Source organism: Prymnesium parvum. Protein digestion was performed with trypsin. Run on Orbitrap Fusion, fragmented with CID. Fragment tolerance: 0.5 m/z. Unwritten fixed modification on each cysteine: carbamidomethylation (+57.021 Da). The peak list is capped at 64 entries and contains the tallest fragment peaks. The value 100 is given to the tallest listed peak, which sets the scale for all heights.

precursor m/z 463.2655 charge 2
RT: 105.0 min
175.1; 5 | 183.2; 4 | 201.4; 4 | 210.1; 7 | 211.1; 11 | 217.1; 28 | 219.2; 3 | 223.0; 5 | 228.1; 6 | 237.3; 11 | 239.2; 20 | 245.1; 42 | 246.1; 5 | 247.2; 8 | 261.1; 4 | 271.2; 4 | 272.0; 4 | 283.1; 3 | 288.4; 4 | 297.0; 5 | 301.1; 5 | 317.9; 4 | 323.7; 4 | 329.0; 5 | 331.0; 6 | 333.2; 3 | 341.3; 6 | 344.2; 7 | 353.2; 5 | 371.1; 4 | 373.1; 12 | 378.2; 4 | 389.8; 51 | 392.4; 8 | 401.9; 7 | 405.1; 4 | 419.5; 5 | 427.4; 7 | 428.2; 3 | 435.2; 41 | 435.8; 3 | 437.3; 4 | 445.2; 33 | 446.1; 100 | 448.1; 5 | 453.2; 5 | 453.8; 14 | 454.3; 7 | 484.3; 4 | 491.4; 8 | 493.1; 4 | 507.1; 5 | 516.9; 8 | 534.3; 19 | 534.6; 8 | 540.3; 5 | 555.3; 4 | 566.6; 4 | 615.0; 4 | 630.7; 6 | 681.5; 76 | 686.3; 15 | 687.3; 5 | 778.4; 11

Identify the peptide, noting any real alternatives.
- FPFVFIR (very high)

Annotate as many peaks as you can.
175.1 is y1, 288.4 is y2, 435.2 is y3, 534.3 is y4, 681.5 is y5, 778.4 is y6, 389.8 is y6++, 245.1 is b2, 392.4 is b3, 491.4 is b4, 271.2 is y2-NH3, 217.1 is a2

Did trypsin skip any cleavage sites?
Count: 0.

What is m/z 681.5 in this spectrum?
The signal at m/z 681.5 is annotated y5: the last 5 residues (FVFIR), charge 1+.

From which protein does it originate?
Replication termination factor 2 (AB1Y20_015767, A0AB34JXQ5), residues 156 to 162.